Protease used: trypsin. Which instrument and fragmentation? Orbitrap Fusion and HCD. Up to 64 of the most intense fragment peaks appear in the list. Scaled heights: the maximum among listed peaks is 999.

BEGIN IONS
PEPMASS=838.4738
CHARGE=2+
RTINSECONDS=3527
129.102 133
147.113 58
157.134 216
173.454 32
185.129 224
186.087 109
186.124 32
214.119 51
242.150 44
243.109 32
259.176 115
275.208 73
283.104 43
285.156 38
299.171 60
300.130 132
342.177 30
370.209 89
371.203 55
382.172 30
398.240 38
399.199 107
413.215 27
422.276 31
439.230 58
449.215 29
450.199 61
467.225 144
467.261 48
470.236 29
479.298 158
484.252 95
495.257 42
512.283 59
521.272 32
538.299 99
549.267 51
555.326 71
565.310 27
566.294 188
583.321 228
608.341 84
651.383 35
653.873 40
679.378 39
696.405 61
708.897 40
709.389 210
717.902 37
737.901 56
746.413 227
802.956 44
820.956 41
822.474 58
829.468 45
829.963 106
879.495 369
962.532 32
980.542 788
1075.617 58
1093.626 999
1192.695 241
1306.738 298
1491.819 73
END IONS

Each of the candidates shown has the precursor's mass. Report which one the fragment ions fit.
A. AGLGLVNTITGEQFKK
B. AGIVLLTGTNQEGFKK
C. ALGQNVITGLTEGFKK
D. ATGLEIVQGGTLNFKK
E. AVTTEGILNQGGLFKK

C, which is ALGQNVITGLTEGFKK. Matching b and y ions: 9 for A, 8 for B, 23 for C, 4 for D and 4 for E.

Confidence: 99%
Annotated peaks:
- y1-H2O, 129.102
- y1, 147.113
- a2, 157.134
- b2, 185.129
- internal-GQ, 186.087
- internal-NV-CO, 186.124
- internal-NV, 214.119
- b3, 242.150
- internal-QN, 243.109
- y2, 275.208
- internal-LGQ, 299.171
- internal-GQN, 300.130
- internal-QNV, 342.177
- b4, 370.209
- internal-GQNV, 399.199
- internal-LGQN, 413.215
- y3, 422.276
- b5-NH3, 467.225
- y4, 479.298
- b5, 484.252
- a6, 555.326
- b6-H2O, 565.310
- b6-NH3, 566.294
- b6, 583.321
- y5, 608.341
- y12²⁺, 653.873
- b7-NH3, 679.378
- b7, 696.405
- y13-H2O²⁺, 708.897
- y6, 709.389
- y13²⁺, 717.902
- y14-NH3²⁺, 737.901
- y14²⁺, 746.413
- y15²⁺, 802.956
- y7, 822.474
- parent-H2O²⁺, 829.468
- parent-NH3²⁺, 829.963
- y8, 879.495
- y9-H2O, 962.532
- y9, 980.542
- y10-H2O, 1075.617
- y10, 1093.626
- y11, 1192.695
- y12, 1306.738
- y14, 1491.819